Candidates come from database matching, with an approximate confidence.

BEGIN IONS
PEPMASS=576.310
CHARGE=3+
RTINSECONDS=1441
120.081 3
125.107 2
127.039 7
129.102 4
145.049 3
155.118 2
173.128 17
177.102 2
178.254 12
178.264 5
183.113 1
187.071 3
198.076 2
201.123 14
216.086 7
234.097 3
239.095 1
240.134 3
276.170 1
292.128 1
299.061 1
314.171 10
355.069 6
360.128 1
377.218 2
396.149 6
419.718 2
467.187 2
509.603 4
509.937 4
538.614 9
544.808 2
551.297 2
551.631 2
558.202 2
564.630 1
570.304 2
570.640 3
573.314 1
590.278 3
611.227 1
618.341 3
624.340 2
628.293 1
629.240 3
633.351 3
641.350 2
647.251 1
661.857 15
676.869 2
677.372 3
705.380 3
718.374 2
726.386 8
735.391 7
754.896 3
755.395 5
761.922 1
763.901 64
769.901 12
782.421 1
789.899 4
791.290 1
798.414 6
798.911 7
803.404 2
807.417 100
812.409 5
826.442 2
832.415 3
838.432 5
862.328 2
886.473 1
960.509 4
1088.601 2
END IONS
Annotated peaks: 120.081: immonium F, 173.128: a2, 183.113: b2-H2O, 187.071: y2-H2O, 201.123: b2, 240.134: b3-H2O, 276.170: int(FK), 292.128: int(SGF), 509.603: y14³⁺, 509.937: y14³⁺ iso1, 538.614: y15³⁺, 544.808: y10²⁺, 570.304: p-H2O³⁺, 570.640: p-H2O³⁺ iso1, 590.278: y6, 618.341: y11²⁺, 661.857: y12²⁺, 718.374: y7, 726.386: y13-H2O²⁺, 735.391: y13²⁺, 754.896: y14-H2O²⁺, 755.395: y14-NH3²⁺, 761.922: b14²⁺, 763.901: y14²⁺, 798.414: y15-H2O²⁺, 798.911: y15-NH3²⁺, 807.417: y15²⁺, 826.442: b15²⁺, 832.415: y8, 960.509: y9, 1088.601: y10
Ranked matches:
#1 LSGFSFKKNKKEAGEG: confident, 99%
Molecular formula: C77H123N21O24 | Calculated monoisotopic mass: 1725.9050 Da | Explained intensity: 68% | Backbone bonds with an ion: 12 of 15 | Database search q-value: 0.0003 | Protein match: Myristoylated alanine-rich C-kinase substrate (MARCKS, P29966) | Neutral mass: 1725.908 Da | Stretches of unproven order: K11-G14

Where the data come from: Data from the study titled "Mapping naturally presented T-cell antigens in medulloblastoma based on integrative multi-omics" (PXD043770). Derived from Homo sapiens. Sample conditions: material: brain tumor tissue; clinical group: medulloblastoma; extract: HLA class II immunoprecipitation (Tü39 and L243). No protease was added before measurement. How were the spectra acquired? On Orbitrap Fusion Lumos, using HCD.